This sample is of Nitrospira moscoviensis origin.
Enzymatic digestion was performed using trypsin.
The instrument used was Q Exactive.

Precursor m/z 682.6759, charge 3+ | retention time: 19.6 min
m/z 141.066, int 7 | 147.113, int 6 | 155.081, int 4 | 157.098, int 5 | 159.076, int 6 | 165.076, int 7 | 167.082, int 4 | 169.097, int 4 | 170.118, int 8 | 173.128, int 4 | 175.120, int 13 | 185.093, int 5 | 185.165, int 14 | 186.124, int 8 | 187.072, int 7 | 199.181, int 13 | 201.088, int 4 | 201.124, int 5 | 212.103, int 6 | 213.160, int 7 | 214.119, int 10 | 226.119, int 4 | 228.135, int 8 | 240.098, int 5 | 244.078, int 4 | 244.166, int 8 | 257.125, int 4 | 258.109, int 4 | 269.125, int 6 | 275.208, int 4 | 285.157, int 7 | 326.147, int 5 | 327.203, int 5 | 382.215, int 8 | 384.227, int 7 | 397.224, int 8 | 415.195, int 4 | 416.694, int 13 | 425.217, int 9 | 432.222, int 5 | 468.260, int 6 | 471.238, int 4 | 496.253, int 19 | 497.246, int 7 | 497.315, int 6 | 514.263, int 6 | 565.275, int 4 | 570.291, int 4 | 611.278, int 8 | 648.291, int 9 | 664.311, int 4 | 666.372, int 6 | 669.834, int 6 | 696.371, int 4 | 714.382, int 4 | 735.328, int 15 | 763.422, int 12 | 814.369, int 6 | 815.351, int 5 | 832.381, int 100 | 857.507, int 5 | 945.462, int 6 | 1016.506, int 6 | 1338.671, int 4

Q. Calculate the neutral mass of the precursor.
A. It comes to 2045.006 Da, via (m/z − 1.00728) × 3.

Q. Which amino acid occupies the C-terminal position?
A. Arginine, i.e. R.

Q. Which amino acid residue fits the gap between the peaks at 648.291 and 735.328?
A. A gap of 87.037 fits serine (S), residue mass 87.032.

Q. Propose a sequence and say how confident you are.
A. GTQQVTVSSAAALPSSEQER
Confidence: firm

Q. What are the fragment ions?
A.
* 141.066 = b2-H2O
* 157.098 = internal PS-CO
* 159.076 = b2
* 167.082 = internal PS-H2O
* 173.128 = internal VT-CO
* 175.120 = y1
* 185.093 = internal PS
* 201.124 = internal VT
* 214.119 = internal AAA
* 228.135 = internal QV
* 240.098 = internal EQ-H2O
* 257.125 = internal QQ
* 258.109 = internal EQ
* 269.125 = b3-H2O
* 327.203 = internal AAAL
* 415.195 = b4
* 416.694 = y7^2
* 432.222 = y3
* 496.253 = b5-H2O
* 514.263 = b5
* 648.291 = y5
* 696.371 = b7-H2O
* 714.382 = b7
* 735.328 = y6
* 814.369 = y7-H2O
* 815.351 = y7-NH3
* 832.381 = y7
* 945.462 = y8
* 1016.506 = y9

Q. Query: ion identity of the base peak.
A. m/z 832.381, ion y7, the last 7 residues (PSSEQER), charge 1+.

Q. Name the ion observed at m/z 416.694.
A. m/z 416.694 represents y7^2, namely the last 7 residues (PSSEQER), charge 2+.

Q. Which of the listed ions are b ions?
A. b2, b4, b5 and b7.